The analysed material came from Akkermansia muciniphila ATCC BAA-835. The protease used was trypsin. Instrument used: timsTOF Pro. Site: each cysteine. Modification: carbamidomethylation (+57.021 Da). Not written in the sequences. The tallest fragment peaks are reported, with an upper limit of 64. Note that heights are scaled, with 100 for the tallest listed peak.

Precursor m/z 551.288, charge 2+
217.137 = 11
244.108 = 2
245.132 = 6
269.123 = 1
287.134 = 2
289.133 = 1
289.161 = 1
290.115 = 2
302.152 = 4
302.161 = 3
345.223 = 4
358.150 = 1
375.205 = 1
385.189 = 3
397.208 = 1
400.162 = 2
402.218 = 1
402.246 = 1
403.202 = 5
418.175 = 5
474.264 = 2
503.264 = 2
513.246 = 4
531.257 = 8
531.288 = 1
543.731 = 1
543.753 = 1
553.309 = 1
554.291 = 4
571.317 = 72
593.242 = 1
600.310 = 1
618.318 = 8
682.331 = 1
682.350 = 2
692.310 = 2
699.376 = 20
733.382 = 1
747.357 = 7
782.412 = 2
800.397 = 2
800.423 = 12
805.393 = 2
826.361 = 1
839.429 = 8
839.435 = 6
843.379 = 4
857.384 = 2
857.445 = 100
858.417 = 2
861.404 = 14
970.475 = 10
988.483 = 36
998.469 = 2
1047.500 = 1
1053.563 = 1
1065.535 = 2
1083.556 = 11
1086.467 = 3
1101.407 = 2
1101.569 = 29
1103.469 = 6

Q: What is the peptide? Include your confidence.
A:
  IMGTQPEGIR (prob. 99%)

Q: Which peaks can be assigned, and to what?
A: a2 = 217.137, b2 = 245.132, GTQ-H2O internal = 269.123, GTQ internal = 287.134, MGT internal = 290.115, b3 = 302.152, y3 = 345.223, a4 = 375.205, b4-H2O = 385.189, PEGI internal = 397.208, b4 = 403.202, MGTQ internal = 418.175, y4 = 474.264, a5 = 503.264, b5-H2O = 513.246, b5 = 531.257, y5-H2O = 553.309, y5-NH3 = 554.291, y5 = 571.317, y6-NH3 = 682.350, y6 = 699.376, y7-H2O = 782.412, y7 = 800.423, y8-H2O = 839.435, y8 = 857.445, y9-H2O = 970.475, y9 = 988.483, precursor = 1101.569

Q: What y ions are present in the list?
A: y3, y4, y5, y6, y7, y8 and y9.